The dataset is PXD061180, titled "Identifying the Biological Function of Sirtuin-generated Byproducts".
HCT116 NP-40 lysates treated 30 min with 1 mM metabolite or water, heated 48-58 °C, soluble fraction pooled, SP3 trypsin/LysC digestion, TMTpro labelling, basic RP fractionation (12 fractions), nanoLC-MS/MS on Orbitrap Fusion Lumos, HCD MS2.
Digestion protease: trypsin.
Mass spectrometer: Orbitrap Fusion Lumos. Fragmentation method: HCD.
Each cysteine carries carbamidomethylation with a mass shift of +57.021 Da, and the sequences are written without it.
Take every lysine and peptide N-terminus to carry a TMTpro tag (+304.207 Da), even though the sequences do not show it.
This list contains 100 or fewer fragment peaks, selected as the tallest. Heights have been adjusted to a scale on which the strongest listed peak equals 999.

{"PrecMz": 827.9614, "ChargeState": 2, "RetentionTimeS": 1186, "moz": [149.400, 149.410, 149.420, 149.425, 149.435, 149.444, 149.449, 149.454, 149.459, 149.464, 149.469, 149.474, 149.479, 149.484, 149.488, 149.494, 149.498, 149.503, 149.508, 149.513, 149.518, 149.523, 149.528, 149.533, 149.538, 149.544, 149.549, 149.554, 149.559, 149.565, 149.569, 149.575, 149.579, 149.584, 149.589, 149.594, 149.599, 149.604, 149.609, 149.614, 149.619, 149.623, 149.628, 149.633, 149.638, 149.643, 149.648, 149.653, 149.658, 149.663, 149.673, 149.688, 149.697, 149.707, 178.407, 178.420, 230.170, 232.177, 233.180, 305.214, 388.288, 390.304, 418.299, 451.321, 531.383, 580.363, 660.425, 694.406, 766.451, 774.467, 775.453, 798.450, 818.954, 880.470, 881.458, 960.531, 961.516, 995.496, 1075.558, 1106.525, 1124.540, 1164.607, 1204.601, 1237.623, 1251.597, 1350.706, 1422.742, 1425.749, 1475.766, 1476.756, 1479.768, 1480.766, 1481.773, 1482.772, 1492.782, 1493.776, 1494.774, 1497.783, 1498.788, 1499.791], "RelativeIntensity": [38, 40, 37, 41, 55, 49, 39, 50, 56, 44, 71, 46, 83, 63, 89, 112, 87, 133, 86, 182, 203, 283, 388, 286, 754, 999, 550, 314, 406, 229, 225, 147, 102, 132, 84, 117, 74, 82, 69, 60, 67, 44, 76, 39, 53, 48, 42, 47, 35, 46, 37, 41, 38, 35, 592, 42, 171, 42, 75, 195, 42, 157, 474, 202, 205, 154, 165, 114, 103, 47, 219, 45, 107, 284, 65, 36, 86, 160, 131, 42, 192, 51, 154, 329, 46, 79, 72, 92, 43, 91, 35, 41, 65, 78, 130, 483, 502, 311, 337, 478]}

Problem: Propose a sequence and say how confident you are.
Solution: IIEN(+0.98)GENEK (confidence 99%)

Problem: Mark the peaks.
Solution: 305.214 -> cleaved tag; 390.304 -> a1+; 418.299 -> b1+; 451.321 -> y1+; 531.383 -> b2+; 580.363 -> y2+; 660.425 -> b3+; 694.406 -> y3+; 775.453 -> b4+; 818.954 -> p-H2O++; 880.470 -> y5+; 961.516 -> b6+; 995.496 -> y6+; 1075.558 -> b7+; 1106.525 -> y7-H2O+; 1124.540 -> y7+; 1204.601 -> b8+; 1237.623 -> y8+

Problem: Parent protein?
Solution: Oligoribonuclease, mitochondrial (REXO2, Q9Y3B8), residues 226 to 234.

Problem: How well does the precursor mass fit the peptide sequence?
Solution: Compared with the calculated m/z (827.9608), the error amounts to +0.7 ppm.

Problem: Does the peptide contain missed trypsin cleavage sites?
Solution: There are none.